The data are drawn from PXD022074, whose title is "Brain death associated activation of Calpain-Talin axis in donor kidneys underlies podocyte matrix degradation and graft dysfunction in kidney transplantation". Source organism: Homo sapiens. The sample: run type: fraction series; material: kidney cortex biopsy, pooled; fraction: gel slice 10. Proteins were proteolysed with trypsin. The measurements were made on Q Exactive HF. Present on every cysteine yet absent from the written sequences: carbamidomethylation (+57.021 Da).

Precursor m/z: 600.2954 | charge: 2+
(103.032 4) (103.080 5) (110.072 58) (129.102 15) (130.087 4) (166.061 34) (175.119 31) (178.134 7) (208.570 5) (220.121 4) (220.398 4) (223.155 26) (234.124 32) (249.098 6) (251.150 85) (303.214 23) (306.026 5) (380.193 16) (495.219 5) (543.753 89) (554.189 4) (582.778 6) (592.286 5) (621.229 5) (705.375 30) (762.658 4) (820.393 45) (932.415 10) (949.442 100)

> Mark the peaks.
110.072 Imm-H, 175.119 y1, 223.155 a2, 251.150 b2, 303.214 y2, 380.193 b3, 495.219 b4, 543.753 y8^2+, 592.286 y4, 705.375 y5, 820.393 y6, 932.415 y7-17, 949.442 y7

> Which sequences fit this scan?
LHEDLCEKR, probability 99%

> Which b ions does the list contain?
b2, b3 and b4.